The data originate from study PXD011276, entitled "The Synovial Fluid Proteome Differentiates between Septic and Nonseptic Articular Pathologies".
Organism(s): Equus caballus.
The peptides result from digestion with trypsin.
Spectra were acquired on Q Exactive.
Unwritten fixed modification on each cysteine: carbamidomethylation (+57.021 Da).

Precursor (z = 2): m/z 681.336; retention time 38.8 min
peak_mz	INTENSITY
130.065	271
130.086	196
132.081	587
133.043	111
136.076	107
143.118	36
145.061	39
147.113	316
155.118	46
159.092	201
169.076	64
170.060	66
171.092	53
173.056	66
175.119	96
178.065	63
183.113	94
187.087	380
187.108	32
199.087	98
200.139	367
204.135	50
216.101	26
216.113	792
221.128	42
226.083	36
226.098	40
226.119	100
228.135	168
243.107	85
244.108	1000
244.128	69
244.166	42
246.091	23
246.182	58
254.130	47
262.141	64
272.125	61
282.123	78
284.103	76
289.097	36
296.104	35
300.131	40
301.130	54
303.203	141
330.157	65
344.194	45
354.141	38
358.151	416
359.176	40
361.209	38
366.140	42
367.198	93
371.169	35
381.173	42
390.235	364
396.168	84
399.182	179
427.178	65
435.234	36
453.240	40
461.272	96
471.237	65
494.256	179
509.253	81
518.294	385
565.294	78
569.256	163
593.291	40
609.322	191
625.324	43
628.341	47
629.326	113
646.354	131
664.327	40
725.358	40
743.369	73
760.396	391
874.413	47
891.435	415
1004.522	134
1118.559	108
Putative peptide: GWNLMNQGASGVK, almost certain, 99%
Molecular formula: C58H92N18O18S
Calculated mass: 1360.6558 Da
Intensity explained: 62%
Cleavages seen: 11 of 12
Observed mass: 1360.657 Da
Annotated peaks: 130.086: y1-NH3; 145.061: internal SG; 147.113: y1; 159.092: imm(W); 200.139: internal NL-CO; 216.113: a2; 226.098: b2-H2O; 226.119: internal SGV-H2O; 228.135: internal NL; 243.107: internal NQ; 244.108: b2; 244.128: internal SGV; 246.091: internal MN; 246.182: y2; 300.131: internal NQG; 301.130: internal WN; 303.203: y3; 330.157: a3; 358.151: b3; 359.176: internal NLM; 371.169: internal NQGA; 390.235: y4; 461.272: y5; 471.237: b4; 494.256: y10-NH3 2+; 518.294: y6; 628.341: y7-H2O; 629.326: y7-NH3; 646.354: y7; 743.369: y8-NH3; 760.396: y8; 874.413: y9-NH3; 891.435: y9; 1004.522: y10; 1118.559: y11